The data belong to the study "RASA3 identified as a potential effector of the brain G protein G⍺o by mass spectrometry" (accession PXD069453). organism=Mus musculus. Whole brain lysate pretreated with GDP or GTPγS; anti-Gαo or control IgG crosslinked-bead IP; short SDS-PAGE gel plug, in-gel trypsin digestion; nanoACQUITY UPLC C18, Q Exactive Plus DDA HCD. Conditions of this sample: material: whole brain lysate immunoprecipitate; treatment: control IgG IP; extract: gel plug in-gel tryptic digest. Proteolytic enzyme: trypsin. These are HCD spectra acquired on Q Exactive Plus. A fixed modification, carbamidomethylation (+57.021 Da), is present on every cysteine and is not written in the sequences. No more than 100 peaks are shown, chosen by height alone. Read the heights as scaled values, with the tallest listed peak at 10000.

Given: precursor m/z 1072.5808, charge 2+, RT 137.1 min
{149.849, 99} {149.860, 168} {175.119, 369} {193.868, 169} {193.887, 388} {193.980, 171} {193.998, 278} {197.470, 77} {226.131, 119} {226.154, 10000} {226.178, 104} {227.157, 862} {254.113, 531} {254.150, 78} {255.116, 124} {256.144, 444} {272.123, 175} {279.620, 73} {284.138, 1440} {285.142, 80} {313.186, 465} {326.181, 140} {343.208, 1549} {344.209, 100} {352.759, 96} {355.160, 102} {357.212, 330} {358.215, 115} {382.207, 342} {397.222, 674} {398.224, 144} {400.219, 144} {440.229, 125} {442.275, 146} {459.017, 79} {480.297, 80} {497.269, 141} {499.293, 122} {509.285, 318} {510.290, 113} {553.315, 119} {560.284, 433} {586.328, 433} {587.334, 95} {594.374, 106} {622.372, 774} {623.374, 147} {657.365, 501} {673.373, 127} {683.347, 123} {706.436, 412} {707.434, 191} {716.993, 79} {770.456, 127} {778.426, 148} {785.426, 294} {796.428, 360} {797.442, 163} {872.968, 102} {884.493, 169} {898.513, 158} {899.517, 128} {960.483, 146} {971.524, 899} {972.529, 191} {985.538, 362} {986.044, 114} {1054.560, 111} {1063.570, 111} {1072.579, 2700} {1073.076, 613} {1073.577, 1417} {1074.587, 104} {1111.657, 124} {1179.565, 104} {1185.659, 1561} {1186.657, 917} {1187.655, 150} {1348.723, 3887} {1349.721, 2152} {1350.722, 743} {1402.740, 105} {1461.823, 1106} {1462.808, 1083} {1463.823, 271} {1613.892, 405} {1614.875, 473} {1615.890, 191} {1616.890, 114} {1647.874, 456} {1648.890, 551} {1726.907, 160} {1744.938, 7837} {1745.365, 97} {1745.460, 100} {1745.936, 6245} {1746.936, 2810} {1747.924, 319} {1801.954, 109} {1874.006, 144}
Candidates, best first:
#1 SSPKPWIYLTSNLASGVPAR: 0.99
Modifications: none; Calculated mass: 2143.1426 Da; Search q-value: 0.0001; Protein: Immunoglobulin kappa variable 4-68 (Igkv4-68, A0A0B4J1I7); Position in protein: 63-82; Observed mass: 2143.147 Da; Stretches of unproven order: S1-P3, L9-T10, P18-A19
Fragment matches: 175.119: y1, 226.154: int(PK), 227.157: int(PK) M+1, 254.113: b3-H2O, 254.150: int(GVP), 255.116: b3-H2O M+1, 256.144: int(PW-CO), 272.123: b3, 284.138: int(PW), 285.142: int(PW) M+1, 313.186: int(SPK), 326.181: y3-NH3, 343.208: y3, 344.209: y3 M+1, 382.207: b4-H2O, 397.222: int(PWI), 398.224: int(PWI) M+1, 400.219: b4, 442.275: y4, 497.269: b5, 499.293: y5, 509.285: int(PKPW), 510.290: int(PKPW) M+1, 560.284: int(PWIY), 586.328: y6, 587.334: y6 M+1, 622.372: int(PKPWI), 623.374: int(PKPWI) M+1, 657.365: y7, 673.373: int(PWIYL), 683.347: b6, 770.456: y8, 778.426: b7-H2O, 796.428: b7, 872.968: y16²⁺, 884.493: y9, 971.524: y10, 972.529: y10 M+1, 1054.560: b9-H2O, 1063.570: p-H2O²⁺, 1072.579: p²⁺, 1073.076: p²⁺ M+1, 1073.577: p²⁺ M+2, 1185.659: y12, 1186.657: y12 M+1, 1187.655: y12 M+2, 1348.723: y13, 1349.721: y13 M+1, 1350.722: y13 M+2, 1461.823: y14, 1647.874: y15, 1648.890: y15 M+1, 1726.907: y16-H2O, 1744.938: y16, 1745.936: y16 M+1, 1746.936: y16 M+2, 1801.954: b17